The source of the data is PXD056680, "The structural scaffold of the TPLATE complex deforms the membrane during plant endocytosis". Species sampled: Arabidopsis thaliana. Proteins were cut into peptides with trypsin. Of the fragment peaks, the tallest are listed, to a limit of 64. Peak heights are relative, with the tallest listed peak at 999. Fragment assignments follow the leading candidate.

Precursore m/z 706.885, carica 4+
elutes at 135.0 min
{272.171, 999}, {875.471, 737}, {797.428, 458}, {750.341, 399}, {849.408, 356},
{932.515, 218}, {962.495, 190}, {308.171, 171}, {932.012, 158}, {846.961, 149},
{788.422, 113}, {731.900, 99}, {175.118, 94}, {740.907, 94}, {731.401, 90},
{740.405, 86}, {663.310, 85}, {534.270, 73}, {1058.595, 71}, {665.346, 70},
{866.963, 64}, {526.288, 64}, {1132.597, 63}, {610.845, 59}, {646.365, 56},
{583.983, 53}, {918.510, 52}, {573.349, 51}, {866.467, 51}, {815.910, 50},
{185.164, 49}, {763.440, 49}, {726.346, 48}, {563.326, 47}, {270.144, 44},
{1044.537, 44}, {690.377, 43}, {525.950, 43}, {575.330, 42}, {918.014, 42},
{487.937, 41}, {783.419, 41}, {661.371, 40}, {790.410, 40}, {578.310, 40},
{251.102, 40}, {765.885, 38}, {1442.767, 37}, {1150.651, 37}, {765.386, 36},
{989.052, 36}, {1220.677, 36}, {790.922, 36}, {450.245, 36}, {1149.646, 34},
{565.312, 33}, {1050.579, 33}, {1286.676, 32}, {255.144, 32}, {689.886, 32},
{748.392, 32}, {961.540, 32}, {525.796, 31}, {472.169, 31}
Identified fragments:
175.118 → y1 +R
272.171 → y2 +P
534.270 → y4 +FD
663.310 → y5 +E
750.341 → y6 +S
849.408 → y7 +V
962.495 → y8 +I
1132.597 → y10 +GI
308.171 → b3 +VAH
646.365 → b6 +PLQ
1050.579 → b9 +PH[Carbamidomethyl]L
525.796 → b9^2+
1149.646 → b10 +V
575.330 → b10^2+
1220.677 → b11 +A
610.845 → b11^2+
661.371 → b12^2+ +T
689.886 → b13^2+ +G
740.405 → b14^2+ +T
797.428 → b15^2+ +N
846.961 → b16^2+ +V
875.471 → b17^2+ +G
583.983 → b17^3+
932.012 → b18^2+ +I
255.144 → y2-NH3
731.401 → b14-H2O^2+
788.422 → b15-H2O^2+
866.467 → b17-H2O^2+
866.963 → b17-NH3^2+
731.900 → b14-H2O^2+ 13C
740.907 → b14^2+ 13C
932.515 → b18^2+ 13C
1150.651 → b10 13C
What it could be:
1) VAHPLQPH[Carbamidomethyl]LVATGTNVGIIVSEFDPR, 70%
2) something else, 30%
Neutral mass: 2823.511 Da